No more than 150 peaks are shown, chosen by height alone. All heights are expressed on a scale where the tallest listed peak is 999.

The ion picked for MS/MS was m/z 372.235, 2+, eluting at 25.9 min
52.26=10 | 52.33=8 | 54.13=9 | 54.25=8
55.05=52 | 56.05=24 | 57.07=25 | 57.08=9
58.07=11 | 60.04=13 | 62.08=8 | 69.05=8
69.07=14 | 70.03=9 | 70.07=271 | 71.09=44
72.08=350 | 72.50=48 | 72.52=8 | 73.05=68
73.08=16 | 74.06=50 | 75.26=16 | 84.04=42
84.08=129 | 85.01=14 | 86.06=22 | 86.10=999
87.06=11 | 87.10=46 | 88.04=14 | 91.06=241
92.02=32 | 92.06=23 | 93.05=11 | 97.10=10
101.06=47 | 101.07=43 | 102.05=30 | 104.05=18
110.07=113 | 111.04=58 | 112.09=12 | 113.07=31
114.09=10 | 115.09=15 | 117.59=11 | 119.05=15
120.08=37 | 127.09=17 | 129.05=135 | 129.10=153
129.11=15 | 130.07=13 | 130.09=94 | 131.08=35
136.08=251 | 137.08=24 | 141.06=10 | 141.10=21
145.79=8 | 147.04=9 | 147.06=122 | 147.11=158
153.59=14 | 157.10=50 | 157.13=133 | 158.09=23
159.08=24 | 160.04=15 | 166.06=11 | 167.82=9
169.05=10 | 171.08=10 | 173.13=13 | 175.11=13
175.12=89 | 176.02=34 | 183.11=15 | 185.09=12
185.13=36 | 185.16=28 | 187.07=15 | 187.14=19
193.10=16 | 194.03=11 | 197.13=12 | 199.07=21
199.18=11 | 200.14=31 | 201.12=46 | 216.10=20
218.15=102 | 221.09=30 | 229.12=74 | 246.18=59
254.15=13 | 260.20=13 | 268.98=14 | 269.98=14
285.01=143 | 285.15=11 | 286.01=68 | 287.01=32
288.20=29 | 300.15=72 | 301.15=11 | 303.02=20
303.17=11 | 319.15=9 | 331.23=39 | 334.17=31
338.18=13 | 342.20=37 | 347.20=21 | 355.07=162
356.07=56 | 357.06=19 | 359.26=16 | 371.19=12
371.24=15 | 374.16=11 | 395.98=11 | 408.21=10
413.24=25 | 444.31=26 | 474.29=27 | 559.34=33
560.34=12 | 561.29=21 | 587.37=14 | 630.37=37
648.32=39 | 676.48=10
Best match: LADIIAK 65%; or LADLLAK 35%
Measured neutral mass: 742.455 Da
Marked peaks (first sequence):
84.08 → immonium K-NH3
86.10 → immonium L/I
87.10 → immonium L/I isotope
88.04 → immonium D
129.10 → y1-H2O
130.09 → y1-NH3
147.11 → y1
157.13 → a2
185.13 → b2
200.14 → y2-H2O
201.12 → y2-NH3
218.15 → y2
300.15 → b3
301.15 → b3 isotope
331.23 → y3
342.20 → internal DII
413.24 → b4
444.31 → y4
559.34 → y5
560.34 → y5 isotope
630.37 → y6

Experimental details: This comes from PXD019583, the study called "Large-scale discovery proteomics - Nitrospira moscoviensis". The biological source of the sample is Nitrospira moscoviensis. The sample: run type: fraction series; strain: M-1; genome: NZ_CP011801.1; material: cells; medium: NOB mineral salts medium with nitrite; setting: membrane bioreactor, steady state; extract: soluble protein fraction, high pH reversed-phase fractionated; fraction: high pH fraction 3. Proteins were proteolysed with trypsin. MS/MS acquired on Q Exactive.